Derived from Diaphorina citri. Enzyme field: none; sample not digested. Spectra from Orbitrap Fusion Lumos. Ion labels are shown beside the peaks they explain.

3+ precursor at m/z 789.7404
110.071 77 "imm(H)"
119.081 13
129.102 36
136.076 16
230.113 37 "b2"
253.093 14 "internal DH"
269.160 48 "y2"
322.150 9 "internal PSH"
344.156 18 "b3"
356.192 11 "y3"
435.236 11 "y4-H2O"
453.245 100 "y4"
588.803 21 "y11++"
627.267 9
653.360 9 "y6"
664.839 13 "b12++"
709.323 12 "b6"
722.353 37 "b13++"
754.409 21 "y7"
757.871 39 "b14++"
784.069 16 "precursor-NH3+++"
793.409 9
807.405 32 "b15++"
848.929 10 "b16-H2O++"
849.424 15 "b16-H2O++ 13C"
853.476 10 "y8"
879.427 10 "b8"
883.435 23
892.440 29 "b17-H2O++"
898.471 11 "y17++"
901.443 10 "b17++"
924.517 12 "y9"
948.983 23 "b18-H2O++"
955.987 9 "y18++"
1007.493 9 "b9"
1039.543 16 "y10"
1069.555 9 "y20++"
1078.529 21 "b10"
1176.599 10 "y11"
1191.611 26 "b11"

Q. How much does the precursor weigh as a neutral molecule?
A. The neutral mass is 2366.199 Da, from (m/z − 1.00728) × 3.

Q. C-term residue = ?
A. L/I, leucine or isoleucine.

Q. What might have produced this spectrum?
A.
1. TQNLDHVAQAIHDAVTSIPSHL	99%

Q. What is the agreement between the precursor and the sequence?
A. Expected m/z 789.7399; deviation +0.6 ppm.

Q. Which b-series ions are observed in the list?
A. b2, b3, b6, b8, b9, b10, b11, b12, b13, b14, b15 and b17.

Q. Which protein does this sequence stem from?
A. aspartate transaminase (LOC103512360, A0A3Q0IZJ4), residues 278 to 299.